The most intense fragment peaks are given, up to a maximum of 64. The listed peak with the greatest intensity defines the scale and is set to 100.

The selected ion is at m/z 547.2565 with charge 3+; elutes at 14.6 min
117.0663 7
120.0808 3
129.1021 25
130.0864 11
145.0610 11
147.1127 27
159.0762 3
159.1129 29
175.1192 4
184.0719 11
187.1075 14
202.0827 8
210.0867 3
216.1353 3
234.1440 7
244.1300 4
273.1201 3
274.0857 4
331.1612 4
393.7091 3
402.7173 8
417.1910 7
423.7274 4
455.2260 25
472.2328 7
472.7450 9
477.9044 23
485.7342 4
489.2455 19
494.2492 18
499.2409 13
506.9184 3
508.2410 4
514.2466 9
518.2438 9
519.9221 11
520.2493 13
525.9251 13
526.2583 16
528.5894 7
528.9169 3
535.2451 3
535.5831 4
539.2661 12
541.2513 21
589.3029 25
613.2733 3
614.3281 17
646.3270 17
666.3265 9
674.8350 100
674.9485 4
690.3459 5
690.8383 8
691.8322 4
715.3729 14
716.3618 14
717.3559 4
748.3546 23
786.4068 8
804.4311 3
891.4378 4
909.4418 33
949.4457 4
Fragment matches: 147.1127 = y(1) | 234.1440 = y(2) | 690.3459 = y(7) | 423.7274 = y(8) 2+ | 489.2455 = y(9) 2+ | 589.3029 = y(11) 2+ | 646.3270 = y(12) 2+ | 674.8350 = y(13) 2+ | 748.3546 = y(14) 2+ | 499.2409 = y(14) 3+ | 145.0610 = b(2) | 129.1021 = y(1)-H2O | 130.0864 = y(1)-NH3 | 216.1353 = y(2)-H2O | 666.3265 = y(13)-NH3 2+ | 274.0857 = b(3)-H2O | 117.0663 = a(2) | 525.9251 = parent-CH4SO 3+ | 541.2513 = parent-H2O 3+ | 526.2583 = parent-CH4SO 3+ 13C
Proposed peptides: {"GSM(ox)GNSIMRPNSSASK": "near certain"}
Mods: oxidation on M3 | Theoretical neutral mass: 1638.7454 Da | Bonds covered: 9 of 15 | Source protein: Zinc finger protein 462 (ZNF462, Q96JM2) | Position in protein: 322-337 | Precursor neutral mass: 1638.748 Da | Residues the ladder does not order: G1-S2, S6-I7, P10-A14

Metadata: organism=Homo sapiens. Sample conditions: strain: U2OS; treatment: untreated; time: 0 h; extract: His10-SUMO-2 conjugate purification (denaturing). Peptides were generated by digestion with trypsin. The data were collected using HCD fragmentation.